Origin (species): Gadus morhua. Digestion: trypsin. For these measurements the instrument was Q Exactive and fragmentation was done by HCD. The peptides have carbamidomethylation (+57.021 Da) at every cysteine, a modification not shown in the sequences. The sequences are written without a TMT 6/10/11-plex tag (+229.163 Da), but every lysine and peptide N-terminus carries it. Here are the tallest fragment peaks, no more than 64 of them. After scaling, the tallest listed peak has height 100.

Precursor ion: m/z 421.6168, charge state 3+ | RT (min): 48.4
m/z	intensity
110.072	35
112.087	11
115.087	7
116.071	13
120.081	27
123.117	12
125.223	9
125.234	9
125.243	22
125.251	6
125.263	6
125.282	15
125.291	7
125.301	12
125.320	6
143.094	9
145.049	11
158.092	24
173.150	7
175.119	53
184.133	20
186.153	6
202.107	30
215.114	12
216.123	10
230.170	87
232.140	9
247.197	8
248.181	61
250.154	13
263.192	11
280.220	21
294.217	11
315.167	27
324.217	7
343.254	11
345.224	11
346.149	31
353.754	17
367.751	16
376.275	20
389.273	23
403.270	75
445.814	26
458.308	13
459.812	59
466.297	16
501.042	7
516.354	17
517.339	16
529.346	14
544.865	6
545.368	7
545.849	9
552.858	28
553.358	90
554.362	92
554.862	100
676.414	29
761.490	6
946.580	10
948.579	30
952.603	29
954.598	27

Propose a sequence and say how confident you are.
  KFALLGR - firm, 99%

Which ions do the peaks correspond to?
112.087 [immonium R-NH3]; 120.081 [immonium F]; 158.092 [y1-NH3]; 175.119 [y1]; 215.114 [y2-NH3]; 230.170 [cleaved tag]; 232.140 [y2]; 294.217 [b1(2+)]; 345.224 [y3]; 367.751 [b2(2+)]; 403.270 [b3(2+)]; 458.308 [y4]; 459.812 [b4(2+)]; 516.354 [b5(2+)]; 529.346 [y5]; 544.865 [b6(2+)]; 545.368 [b6(2+) M+1]; 676.414 [y6]

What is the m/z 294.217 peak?
m/z 294.217 = b1(2+); the first residue (K), charge 2+.